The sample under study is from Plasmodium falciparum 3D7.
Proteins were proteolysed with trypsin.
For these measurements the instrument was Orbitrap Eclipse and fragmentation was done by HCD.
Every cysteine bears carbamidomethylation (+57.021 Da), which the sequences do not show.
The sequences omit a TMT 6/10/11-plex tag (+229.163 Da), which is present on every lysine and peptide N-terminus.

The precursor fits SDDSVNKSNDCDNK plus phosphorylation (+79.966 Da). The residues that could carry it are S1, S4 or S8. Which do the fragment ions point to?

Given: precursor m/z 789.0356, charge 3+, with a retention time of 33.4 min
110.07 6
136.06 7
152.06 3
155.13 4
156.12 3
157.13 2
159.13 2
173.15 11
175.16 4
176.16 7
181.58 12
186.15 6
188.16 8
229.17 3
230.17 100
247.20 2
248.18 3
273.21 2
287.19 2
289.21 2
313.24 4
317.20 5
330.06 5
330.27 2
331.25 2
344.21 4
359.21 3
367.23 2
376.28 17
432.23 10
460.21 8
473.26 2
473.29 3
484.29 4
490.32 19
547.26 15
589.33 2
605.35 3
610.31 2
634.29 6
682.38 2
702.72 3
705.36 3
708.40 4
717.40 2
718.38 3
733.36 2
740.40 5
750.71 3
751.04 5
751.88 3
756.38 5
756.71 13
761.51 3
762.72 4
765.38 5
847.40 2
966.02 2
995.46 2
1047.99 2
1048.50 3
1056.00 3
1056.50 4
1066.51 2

S8 accounts for b4 at 634.29, b5 at 733.36 and b6 at 847.40, which S4 cannot do. The modification must be on S8, not on S1, to fit b2 at 432.23, b3 at 547.26 and b4 at 634.29. The peptide is SDDSVNKS(+79.97)NDCDNK; the site is S8.

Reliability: secure
Peak labels: 230.17 (tag ion) | 490.32 (y2) | 376.28 (y1) | 547.26 (b3) | 756.71 (prec-H3PO4+++ iso1) | 432.23 (b2) | 634.29 (b4) | 765.38 (y4) | 756.38 (prec-H3PO4+++) | 317.20 (b1) | 605.35 (y3) | 751.88 (b10-H3PO4++) | 473.29 (y2-NH3) | 705.36 (a5) | 289.21 (a1) | 733.36 (b5) | 847.40 (b6)